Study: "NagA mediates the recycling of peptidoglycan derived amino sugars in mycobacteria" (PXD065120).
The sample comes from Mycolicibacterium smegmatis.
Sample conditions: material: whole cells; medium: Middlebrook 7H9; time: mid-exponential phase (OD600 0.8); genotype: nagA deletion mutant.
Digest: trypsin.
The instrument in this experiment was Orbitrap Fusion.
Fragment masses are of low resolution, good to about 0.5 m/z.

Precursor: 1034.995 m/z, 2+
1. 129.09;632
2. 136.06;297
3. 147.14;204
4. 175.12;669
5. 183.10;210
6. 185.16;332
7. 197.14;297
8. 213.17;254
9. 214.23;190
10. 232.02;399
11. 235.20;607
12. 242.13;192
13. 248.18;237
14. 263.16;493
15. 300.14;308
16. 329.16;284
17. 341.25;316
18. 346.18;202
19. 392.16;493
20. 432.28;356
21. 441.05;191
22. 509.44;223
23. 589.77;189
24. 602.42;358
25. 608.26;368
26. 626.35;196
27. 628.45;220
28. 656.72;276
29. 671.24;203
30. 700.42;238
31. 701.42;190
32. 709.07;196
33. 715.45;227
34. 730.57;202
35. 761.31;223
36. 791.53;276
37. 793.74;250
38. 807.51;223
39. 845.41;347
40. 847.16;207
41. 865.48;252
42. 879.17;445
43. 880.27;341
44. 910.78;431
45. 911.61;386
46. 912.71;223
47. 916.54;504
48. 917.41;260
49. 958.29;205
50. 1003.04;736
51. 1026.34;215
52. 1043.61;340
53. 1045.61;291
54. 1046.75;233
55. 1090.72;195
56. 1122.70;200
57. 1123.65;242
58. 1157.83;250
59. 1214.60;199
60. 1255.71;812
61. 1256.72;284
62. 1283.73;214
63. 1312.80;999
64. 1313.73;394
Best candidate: VYEM(+15.99)SMGPLEASRPWATK (90%) / VYEMSM(+15.99)GPLEASRPWATK (5%)
Modifications: oxidation on M4
Elemental formula: C91H141N23O28S2
Calculated monoisotopic mass: 2067.9758 Da
Share of listed intensity explained: 41%
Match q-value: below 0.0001
Source protein: Leucine--tRNA ligase (leuS, A0R7H5)
Organism: Mycolicibacterium smegmatis
Observed mass: 2067.975 Da
Order taken from the database: V1-Y2, M4-S5, P8-L9, S12-R13, P14-A16
Peaks accounted for under the best match: 147.14 is y1; 248.18 is y2; 602.42 is y5; 845.41 is y7; 916.54 is y8; 1045.61 is y9; 1255.71 is y11; 628.45 is y11^2; 1312.80 is y12; 263.16 is b2; 392.16 is b3; 626.35 is b5; 129.09 is y1-H2O; 608.26 is b5-H2O; 235.20 is a2; 1026.34 is p-H2O^2; 136.06 is Y immonium; 917.41 is y8 iso1; 1046.75 is y9 iso1; 1256.72 is y11 iso1; 1313.73 is y12 iso1